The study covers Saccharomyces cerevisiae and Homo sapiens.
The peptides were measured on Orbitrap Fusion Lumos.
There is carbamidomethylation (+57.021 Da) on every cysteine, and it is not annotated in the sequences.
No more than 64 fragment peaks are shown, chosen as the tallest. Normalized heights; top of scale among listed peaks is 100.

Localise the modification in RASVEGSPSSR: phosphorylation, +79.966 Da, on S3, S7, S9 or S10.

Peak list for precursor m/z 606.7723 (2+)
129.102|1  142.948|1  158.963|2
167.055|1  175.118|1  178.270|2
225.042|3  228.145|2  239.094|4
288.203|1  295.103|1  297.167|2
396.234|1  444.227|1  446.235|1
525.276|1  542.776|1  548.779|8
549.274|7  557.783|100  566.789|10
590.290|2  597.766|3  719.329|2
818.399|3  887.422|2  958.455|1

What is seen for y6 at 590.290, y7 at 719.329 and y8 at 818.399 fits S3 and does not fit S7. y6 at 590.290, y7 at 719.329 and y8 at 818.399: consistent with S3, not with S9. The modification must be on S3, not on S10, to fit y6 at 590.290, y7 at 719.329 and y8 at 818.399. The modified site is S3, giving RAS(+79.97)VEGSPSSR.

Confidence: 99%
Peak labels: 175.12 [y1]; 228.15 [b2]; 297.17 [b3-98]; 396.23 [b4-98]; 446.24 [y4]; 525.28 [b5-98]; 557.78 [precursor-98^2+]; 590.29 [y6]; 597.77 [precursor-18^2+]; 719.33 [y7]; 818.40 [y8]; 887.42 [y9-98]; 958.46 [y10-98]